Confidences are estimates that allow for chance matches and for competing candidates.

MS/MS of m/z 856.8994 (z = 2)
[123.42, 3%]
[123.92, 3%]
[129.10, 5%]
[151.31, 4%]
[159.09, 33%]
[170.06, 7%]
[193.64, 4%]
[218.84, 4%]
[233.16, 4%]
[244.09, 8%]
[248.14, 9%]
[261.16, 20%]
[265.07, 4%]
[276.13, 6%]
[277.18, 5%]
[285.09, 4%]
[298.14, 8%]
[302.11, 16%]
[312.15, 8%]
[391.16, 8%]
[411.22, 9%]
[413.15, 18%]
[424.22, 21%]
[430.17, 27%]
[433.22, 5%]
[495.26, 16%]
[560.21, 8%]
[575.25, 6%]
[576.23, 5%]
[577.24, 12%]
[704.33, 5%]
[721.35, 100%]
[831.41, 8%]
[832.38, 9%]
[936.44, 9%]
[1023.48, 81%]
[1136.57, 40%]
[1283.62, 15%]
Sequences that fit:
1. WDQFISSQPEAYNK, high, 99%
Molecular formula: C78H109N19O25 | Monoisotopic mass: 1711.7842 Da | Mass error: +0.0 ppm | Share of listed intensity explained: 87% | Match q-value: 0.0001 | Source protein: Thiamin pyrophosphokinase 1 isoform X1 (LOC113500607, A0A7E5WAN9) | Position in protein: 79-92 | Organism: Trichoplusia ni | Measured neutral mass: 1711.784 Da
Ions assigned:
* 129.10 = y(1)-H2O
* 159.09 = imm. W
* 244.09 = internal DQ
* 248.14 = internal QF-CO
* 261.16 = y(2)
* 276.13 = internal QF
* 298.14 = internal PEA
* 302.11 = b(2)
* 391.16 = internal DQF
* 413.15 = b(3)-NH3
* 424.22 = y(3)
* 430.17 = b(3)
* 495.26 = y(4)
* 560.21 = b(4)-NH3
* 575.25 = internal PEAYN
* 577.24 = b(4)
* 704.33 = y(6)-NH3
* 721.35 = y(6)
* 831.41 = y(7)-H2O
* 832.38 = y(7)-NH3
* 936.44 = y(8)
* 1023.48 = y(9)
* 1136.57 = y(10)
* 1283.62 = y(11)

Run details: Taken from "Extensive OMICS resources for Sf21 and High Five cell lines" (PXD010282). The study covers Spodoptera frugiperda and Trichoplusia ni. Conditions of this sample: strain: High Five; material: cells; extract: tryptic peptides, high pH reversed-phase prefractionated; method: MaxQuant Andromeda peak list, HCD FTMS. Digested with trypsin. These are deconvoluted peaks, so an ion of higher charge, the precursor included, can appear at its 1+ m/z.